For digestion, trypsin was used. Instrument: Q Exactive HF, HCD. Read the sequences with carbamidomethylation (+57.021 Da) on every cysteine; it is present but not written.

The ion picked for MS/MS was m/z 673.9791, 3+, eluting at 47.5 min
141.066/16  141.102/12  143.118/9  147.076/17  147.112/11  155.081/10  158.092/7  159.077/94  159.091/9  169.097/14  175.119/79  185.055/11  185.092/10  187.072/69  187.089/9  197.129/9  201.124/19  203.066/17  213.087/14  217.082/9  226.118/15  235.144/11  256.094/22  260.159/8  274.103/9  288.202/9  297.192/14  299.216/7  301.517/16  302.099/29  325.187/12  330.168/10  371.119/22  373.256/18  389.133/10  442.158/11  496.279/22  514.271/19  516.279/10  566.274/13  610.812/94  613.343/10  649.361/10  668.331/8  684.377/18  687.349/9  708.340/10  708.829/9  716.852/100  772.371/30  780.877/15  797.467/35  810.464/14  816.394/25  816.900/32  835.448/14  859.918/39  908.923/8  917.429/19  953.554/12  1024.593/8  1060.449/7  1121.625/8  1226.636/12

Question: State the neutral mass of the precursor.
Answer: In daltons, 2018.915, from (m/z − 1.00728) × 3.

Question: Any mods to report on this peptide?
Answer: No, none.

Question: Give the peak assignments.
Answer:
- 716.85: y12++
- 610.81: y10++
- 159.08: a2
- 175.12: y1
- 187.07: b2
- 859.92: y15++
- 816.90: y14++ isotope
- 772.37: y13-NH3++
- 302.10: b3
- 816.39: y14++
- 496.28: y7++
- 371.12: b4-H2O
- 917.43: y16++
- 373.26: y3
- 203.07: internal DS
- 226.12: internal QP
- 780.88: y13++
- 213.09: internal PD
- 835.45: y6
- 325.19: y5++
- 442.16: b5-H2O
- 185.06: internal DS-H2O
- 185.09: internal PD-CO
- 708.34: y12-NH3++
- 389.13: b4
- 649.36: y5
- 159.09: immonium W
- 274.10: a3
- 908.92: y16-NH3++
- 668.33: y11++
- 158.09: y1-NH3

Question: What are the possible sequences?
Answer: DADSAQPDGGDRWFEVVR
Assignment confidence: almost certain, 99%

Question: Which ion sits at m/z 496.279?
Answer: The ion observed at m/z 496.279 is y7++. It represents the last 7 residues (RWFEVVR), charge 2+.

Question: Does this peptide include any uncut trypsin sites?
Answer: The missed-cleavage count is 1, with no cut after R12.

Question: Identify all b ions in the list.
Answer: b2, b3 and b4.

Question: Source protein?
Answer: Penicillin acylase family protein (OGH68_15010, A0ABY6I9K5), residues 735 to 752.